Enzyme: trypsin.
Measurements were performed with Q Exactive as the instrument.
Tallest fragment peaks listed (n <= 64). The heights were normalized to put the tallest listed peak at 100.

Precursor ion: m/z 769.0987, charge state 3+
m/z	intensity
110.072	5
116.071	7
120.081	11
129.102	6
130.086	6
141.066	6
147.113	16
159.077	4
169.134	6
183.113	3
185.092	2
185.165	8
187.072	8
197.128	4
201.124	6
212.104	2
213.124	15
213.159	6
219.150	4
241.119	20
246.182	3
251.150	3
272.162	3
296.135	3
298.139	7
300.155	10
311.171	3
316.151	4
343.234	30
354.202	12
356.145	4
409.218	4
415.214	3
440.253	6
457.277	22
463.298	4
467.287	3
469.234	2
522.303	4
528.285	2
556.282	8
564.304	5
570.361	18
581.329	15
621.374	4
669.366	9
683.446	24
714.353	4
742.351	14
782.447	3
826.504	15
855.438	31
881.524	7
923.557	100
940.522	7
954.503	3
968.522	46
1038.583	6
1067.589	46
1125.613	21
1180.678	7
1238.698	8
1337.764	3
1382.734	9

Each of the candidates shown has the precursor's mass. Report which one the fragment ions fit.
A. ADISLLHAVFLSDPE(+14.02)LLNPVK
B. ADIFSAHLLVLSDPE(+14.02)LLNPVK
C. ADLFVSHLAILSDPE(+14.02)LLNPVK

Candidate B. b and y ions that find a matching peak: 16 for A, 20 for B and 17 for C.

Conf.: 90%
Ion assignments: y1 = 147.113 | y2 = 246.182 | y3 = 343.234 | y4 = 457.277 | y5 = 570.361 | y6 = 683.446 | y7 = 826.504 | y8 = 923.557 | y9 = 1038.583 | y10 = 1125.613 | y11 = 1238.698 | y12 = 1337.764 | b2 = 187.072 | b3 = 300.155 | b7 = 742.351 | b8 = 855.438 | b9 = 968.522 | b10 = 1067.589 | b11 = 1180.678 | b13 = 1382.734 | y1-H2O = 129.102 | y1-NH3 = 130.086 | y4-NH3 = 440.253 | a2 = 159.077 | a3 = 272.162 | a7 = 714.353 | a9 = 940.522 | int(PV-CO) = 169.134 | int(LS-H2O) = 183.113 | int(LV-CO) = 185.165 | int(PV) = 197.128 | int(LS) = 201.124 | int(NP) = 212.104 | int(PE(+14.02)-CO) = 213.124 | int(LV) = 213.159 | int(PE(+14.02)) = 241.119 | int(HL) = 251.150 | int(SAH) = 296.135 | int(LSD-H2O) = 298.139 | int(NPV) = 311.171 | int(LSD) = 316.151 | int(PE(+14.02)L) = 354.202 | int(DPE(+14.02)) = 356.145 | int(SAHL) = 409.218 | int(PE(+14.02)LL) = 467.287 | int(PE(+14.02)LLN) = 581.329 | imm. H = 110.072 | imm. F = 120.081